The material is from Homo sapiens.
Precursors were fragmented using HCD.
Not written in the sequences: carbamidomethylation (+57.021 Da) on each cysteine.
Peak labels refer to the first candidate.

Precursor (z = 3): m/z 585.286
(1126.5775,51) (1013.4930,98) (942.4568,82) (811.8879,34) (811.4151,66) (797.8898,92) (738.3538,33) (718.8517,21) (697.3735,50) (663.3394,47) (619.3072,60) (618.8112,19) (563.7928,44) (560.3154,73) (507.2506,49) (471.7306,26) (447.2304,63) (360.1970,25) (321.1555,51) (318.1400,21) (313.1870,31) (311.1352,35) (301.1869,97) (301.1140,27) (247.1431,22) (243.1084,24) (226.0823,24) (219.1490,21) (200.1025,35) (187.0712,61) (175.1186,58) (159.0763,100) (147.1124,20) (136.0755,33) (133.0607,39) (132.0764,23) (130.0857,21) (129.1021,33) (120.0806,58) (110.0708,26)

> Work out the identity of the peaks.
175.1186 (y1), 360.1970 (y3), 447.2304 (y4), 560.3154 (y5), 697.3735 (y6), 811.4151 (y7), 942.4568 (y8), 471.7306 (y8++), 1013.4930 (y9), 507.2506 (y9++), 1126.5775 (y10), 563.7928 (y10++), 663.3394 (y12++), 187.0712 (b2), 301.1140 (b3), 618.8112 (y11-H2O++), 619.3072 (y11-NH3++), 718.8517 (y13-NH3++), 159.0763 (a2), 200.1025 (internal QA), 243.1084 (internal NQ), 313.1870 (internal AQL), 110.0708 (imm H)

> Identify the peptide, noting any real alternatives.
1) DANQAQLAMNHLSGQR - high

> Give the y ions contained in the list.
y1, y3, y4, y5, y6, y7, y8, y9, y10 and y12.

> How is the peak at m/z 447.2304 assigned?
m/z 447.2304 is due to y4, that is, the last 4 residues (SGQR), charge 1+.